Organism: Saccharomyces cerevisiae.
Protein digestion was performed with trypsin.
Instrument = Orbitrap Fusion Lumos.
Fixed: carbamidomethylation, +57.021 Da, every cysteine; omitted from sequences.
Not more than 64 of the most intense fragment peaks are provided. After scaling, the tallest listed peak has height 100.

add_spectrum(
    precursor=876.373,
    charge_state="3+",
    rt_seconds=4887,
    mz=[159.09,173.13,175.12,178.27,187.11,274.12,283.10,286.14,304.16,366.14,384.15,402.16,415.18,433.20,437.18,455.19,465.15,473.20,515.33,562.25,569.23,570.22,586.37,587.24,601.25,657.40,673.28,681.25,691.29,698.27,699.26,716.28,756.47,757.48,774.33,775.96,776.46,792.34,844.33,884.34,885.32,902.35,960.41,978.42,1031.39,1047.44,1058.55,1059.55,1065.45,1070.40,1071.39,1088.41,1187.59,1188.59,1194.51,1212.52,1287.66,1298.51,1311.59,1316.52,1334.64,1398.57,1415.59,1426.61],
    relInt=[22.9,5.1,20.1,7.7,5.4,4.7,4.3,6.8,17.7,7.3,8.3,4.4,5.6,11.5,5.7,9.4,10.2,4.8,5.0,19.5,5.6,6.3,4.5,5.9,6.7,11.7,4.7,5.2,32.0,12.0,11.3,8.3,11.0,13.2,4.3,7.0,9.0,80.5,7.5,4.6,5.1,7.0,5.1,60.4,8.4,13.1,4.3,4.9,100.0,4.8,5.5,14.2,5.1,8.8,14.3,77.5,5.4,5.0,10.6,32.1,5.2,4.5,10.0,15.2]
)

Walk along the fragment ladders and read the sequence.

The 3+ precursor ion, m/z 876.373, has neutral mass 2626.097 Da.

y fragments, read from the C-terminus, starting with one water and one proton (19.018):
y1 175.12: +156.10 = R
y2 304.16: +129.04 = E
y3 433.20: +129.04 = E
y4 562.25: +129.05 = E
y5 691.29: +129.04 = E
y6 792.34: +101.05 = T
y7 978.42: +186.08 = W
y8 1065.45: +87.03 = S
y9 1212.52: +147.07 = F
y10 1311.59: +99.07 = V
y11 1426.61: +115.02 = D
Last y -> MH+ (whole peptide): 1200.49 = residues not identified by this step

Stepping through the b ions from the N-terminus, beginning from a proton (1.007):
b(n) 402.16: +401.15 = residues not identified by this step
b(n) 473.20: +71.04 = A
b(n) 587.24: +114.04 = N
b(n) 716.28: +129.04 = E
b(n) 902.35: +186.07 = possibly W, or A + D, or E + G (order not shown)
b(n) 1031.39: +129.04 = E
b(n) 1088.41: +57.02 = G
b(n) 1316.52: +228.11 = possibly D + L/I, or E + V, or M + P (order not shown)
b(n) 1415.59: +99.07 = V

Across the two ladders, b 1088.41 to the complement of y 1426.61: 113.09 = L/I

The steps fix [401.15 Da]ANE[186.07 Da]EGLDVFSWTEEEER, where a mass stands for residues that they leave open. Any L could be I.

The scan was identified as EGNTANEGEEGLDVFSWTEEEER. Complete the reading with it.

EGNT weighs 401.155, for the gap of 401.15.
GE weighs 186.064, for the gap of 186.07.
Whole peptide: calculated 2626.094 Da, measured 2626.097.

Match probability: 0.99
Ions assigned: 1065.45 [y8]; 792.34 [y6]; 1212.52 [y9]; 978.42 [y7]; 1316.52 [b13]; 691.29 [y5]; 159.09 [W immonium]; 175.12 [y1]; 562.25 [y4]; 304.16 [y2]; 1426.61 [y11]; 1194.51 [y9-H2O]; 1088.41 [b11]; 1047.44 [y8-H2O]; 698.27 [b7-H2O]; 433.20 [y3]; 699.26 [b7-NH3]; 1311.59 [y10]; 1415.59 [b14]; 455.19 [b5-H2O]; 1031.39 [b10]; 384.15 [b4-H2O]; 716.28 [b7]; 902.35 [b9]; 286.14 [int. GLD]; 570.22 [b6-NH3]; 587.24 [b6]; 569.23 [b6-H2O]; 415.18 [int. EGLD]; 1071.39 [b11-NH3]; 885.32 [b9-NH3]; 960.41 [y7-H2O]; 1298.51 [b13-H2O]; 1070.40 [b11-H2O]; 473.20 [b5]; 274.12 [int. SW]; 673.28 [y5-H2O]; 884.34 [b9-H2O]; 1398.57 [b14-NH3]; 402.16 [b4]; 774.33 [y6-H2O]; 283.10 [b3-H2O]